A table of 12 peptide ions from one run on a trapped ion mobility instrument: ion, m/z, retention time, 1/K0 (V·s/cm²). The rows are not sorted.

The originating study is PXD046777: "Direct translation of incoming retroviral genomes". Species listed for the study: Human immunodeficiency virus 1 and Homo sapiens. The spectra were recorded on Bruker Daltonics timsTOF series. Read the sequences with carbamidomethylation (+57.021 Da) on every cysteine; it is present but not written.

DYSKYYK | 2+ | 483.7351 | 6.9 min | 0.846
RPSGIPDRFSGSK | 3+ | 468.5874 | 6.9 min | 0.788
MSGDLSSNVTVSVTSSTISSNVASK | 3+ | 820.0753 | 24.5 min | 1.094
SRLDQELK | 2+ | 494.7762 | 6.4 min | 0.847
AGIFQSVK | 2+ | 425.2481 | 14.8 min | 0.771
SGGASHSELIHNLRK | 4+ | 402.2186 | 5.3 min | 0.699
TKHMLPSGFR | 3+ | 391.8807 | 7.8 min | 0.743
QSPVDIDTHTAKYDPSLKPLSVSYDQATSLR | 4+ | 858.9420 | 23.9 min | 1.067
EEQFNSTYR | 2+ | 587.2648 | 8.0 min | 0.892
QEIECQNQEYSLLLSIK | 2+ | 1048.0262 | 31.1 min | 1.239
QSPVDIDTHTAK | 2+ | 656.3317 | 7.8 min | 0.964
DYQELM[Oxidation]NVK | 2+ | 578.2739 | 12.2 min | 0.917